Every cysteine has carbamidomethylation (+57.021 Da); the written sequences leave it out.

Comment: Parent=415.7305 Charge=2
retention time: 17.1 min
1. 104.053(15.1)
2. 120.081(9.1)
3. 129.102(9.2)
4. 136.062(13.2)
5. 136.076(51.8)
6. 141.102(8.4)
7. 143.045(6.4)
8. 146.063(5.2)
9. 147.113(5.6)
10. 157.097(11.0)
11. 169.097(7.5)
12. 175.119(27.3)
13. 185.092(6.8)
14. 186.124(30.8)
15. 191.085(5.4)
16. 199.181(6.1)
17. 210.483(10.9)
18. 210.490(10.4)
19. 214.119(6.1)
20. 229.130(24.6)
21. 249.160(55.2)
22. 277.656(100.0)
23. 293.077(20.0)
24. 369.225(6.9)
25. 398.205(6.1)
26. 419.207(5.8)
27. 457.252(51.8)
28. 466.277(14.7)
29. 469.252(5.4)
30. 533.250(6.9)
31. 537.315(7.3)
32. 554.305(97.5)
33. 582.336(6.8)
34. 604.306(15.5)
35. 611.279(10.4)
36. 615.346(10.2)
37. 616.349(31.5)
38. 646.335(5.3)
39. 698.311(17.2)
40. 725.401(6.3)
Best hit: YIPPGQR [likely, 75%]
Assignments: 136.08 imm(Y), 175.12 y1, 229.13 y4^2, 249.16 a2, 277.66 y5^2, 457.25 y4, 554.31 y5

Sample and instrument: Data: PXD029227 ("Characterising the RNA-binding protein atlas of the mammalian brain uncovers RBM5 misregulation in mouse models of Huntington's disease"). The sample was sourced from Mus musculus. Experimental condition: material: brain hemisphere dissociated cells; genotype: wild type (R6/2 littermate); treatment: UV cross-linked (254 nm); extract: oligo(dT) pull-down of RNA-bound peptides; method: Q Exactive HF, C18 nanoLC, DDA. Digest: trypsin. Precursor fragmentation: HCD.